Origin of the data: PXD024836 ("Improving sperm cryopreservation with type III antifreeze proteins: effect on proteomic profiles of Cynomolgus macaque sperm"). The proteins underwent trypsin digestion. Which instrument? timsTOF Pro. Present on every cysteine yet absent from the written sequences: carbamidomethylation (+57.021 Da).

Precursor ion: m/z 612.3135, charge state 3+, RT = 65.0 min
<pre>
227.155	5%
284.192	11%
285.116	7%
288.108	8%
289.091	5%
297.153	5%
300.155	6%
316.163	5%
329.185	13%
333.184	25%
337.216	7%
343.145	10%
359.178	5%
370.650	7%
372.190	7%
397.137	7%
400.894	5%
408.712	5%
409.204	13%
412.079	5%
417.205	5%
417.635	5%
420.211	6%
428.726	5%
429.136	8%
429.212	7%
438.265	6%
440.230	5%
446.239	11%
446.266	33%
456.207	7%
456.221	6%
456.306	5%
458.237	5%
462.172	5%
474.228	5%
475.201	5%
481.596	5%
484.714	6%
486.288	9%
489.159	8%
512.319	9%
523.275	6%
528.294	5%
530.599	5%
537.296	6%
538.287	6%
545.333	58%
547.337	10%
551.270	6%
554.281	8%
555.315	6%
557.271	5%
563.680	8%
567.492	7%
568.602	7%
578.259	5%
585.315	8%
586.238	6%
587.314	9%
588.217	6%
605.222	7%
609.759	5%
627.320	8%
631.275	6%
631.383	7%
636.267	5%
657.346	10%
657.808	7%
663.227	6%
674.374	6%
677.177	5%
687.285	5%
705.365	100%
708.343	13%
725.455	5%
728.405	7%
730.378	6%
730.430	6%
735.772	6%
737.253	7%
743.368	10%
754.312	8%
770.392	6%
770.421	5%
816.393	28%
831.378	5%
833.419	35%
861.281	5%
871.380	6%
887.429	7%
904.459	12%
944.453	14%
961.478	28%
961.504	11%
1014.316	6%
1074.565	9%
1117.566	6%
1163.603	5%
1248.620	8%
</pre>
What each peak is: 333.184: y(3), 446.266: y(4), 545.333: y(5), 705.365: y(6), 833.419: y(7), 904.459: y(8), 961.478: y(9), 1074.565: y(10), 1248.620: y(12), 474.228: b(5), 587.314: b(6), 816.393: y(7)-NH3, 887.429: y(8)-NH3, 944.453: y(9)-NH3, 456.221: b(5)-H2O, 743.368: b(8)-H2O, 446.239: a(5), 284.192: int VIA, 289.091: int QC
First choice: GMTALLSSLGAQCVIASR
Reliability: 99%
Runners-up: none
Modifications: only the fixed ones | Formula: C76H135N23O25S2 | Calculated monoisotopic mass: 1833.9441 Da | Backbone bonds with an ion: 10 of 17 | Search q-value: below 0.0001 | Order taken from the database: G1-L5, A16-R18